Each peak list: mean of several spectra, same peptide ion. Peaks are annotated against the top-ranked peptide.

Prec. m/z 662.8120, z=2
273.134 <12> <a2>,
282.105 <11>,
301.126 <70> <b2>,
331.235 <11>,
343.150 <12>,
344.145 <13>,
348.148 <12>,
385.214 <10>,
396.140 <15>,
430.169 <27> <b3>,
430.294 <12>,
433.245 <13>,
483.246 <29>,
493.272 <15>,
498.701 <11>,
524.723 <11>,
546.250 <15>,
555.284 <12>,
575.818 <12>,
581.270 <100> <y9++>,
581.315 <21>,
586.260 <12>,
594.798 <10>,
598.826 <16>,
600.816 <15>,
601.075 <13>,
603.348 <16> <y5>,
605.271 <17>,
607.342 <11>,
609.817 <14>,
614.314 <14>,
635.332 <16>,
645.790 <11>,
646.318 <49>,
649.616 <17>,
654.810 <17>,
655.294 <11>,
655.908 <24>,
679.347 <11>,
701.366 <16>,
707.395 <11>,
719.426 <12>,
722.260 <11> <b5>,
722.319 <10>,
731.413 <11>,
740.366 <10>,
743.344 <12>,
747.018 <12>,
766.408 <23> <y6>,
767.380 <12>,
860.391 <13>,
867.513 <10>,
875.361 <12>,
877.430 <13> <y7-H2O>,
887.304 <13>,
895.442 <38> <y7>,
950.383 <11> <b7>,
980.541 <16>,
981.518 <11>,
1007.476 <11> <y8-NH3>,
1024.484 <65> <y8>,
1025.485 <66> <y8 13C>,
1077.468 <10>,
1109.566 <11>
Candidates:
1. YHEEYLDSIR, 0.99
PTMs: none
Calculated monoisotopic mass: 1323.6095 Da
Matched intensity: 40%

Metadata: This one is from Zea mays. Note that fragmentation was by CID.